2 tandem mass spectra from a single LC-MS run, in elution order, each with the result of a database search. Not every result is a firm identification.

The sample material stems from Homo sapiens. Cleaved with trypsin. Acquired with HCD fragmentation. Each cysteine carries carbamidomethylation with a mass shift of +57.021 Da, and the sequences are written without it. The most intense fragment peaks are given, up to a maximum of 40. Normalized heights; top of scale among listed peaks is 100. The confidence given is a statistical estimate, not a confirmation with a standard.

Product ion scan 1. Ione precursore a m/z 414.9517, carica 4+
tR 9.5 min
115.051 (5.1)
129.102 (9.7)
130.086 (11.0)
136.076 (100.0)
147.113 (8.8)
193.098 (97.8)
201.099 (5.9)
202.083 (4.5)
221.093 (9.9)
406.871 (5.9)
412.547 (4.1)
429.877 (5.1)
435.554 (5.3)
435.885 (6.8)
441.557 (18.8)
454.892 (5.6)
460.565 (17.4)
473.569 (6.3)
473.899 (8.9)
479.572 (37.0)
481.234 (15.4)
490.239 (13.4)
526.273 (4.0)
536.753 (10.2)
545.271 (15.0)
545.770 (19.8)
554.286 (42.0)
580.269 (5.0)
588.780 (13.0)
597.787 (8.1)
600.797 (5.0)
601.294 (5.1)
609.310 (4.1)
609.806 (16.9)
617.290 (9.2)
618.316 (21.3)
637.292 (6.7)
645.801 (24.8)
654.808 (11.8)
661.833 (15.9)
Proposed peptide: GYGGSQGGGRGR[Dimethyl]GGYDK
Confidence: 0.20
Could also be: GYGGSQGGGR[Dimethyl]GRGGYDK (0.15)
Observed mass: 1655.778 Da
Peak annotations for the leading candidate: 115.051 -> GG internal, 129.102 -> y1-H2O, 130.086 -> y1-NH3, 136.076 -> immonium Y, 147.113 -> y1, 193.098 -> a2, 202.083 -> GGS internal, 221.093 -> b2, 412.547 -> y12^3, 441.557 -> y13^3, 460.565 -> y14^3, 479.572 -> y15^3, 545.770 -> y11-NH3^2, 554.286 -> y11^2, 609.310 -> y12-H2O^2, 609.806 -> y12-NH3^2, 618.316 -> y12^2, 661.833 -> y13^2

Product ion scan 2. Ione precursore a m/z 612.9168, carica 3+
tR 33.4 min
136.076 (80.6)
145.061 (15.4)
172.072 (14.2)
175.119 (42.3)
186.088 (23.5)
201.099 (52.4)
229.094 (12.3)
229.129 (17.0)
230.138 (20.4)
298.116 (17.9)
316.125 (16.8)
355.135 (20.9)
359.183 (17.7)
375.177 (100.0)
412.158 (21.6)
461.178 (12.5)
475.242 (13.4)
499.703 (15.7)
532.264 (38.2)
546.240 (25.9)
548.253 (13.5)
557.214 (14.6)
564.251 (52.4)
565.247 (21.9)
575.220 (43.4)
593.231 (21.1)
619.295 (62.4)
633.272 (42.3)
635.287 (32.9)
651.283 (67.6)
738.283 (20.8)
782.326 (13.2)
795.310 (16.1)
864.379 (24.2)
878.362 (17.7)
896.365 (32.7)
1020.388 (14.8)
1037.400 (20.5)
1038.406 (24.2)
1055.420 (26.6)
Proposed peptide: GGGGSGGYYGQGGM[Dioxidation]SGGGWR
Confidence: 0.25
Could also be: GGGGSGGYYGQGGMSGGGW[Dioxidation]R (0.10)
Observed mass: 1835.729 Da
Peak annotations for the leading candidate: 136.076 -> immonium Y, 145.061 -> GS internal, 172.072 -> b3, 175.119 -> y1, 186.088 -> GQ internal, 201.099 -> y3-NH3^2, 229.094 -> b4, 298.116 -> b5-H2O, 316.125 -> b5, 355.135 -> b6-H2O, 412.158 -> b7-H2O, 475.242 -> y4, 532.264 -> y5, 575.220 -> b8-H2O, 593.231 -> b8, 619.295 -> y6, 738.283 -> b9-H2O, 782.326 -> y7, 795.310 -> b10-H2O, 878.362 -> y9-H2O, 896.365 -> y9, 1037.400 -> b13-H2O, 1038.406 -> b13-H2O iso1, 1055.420 -> b13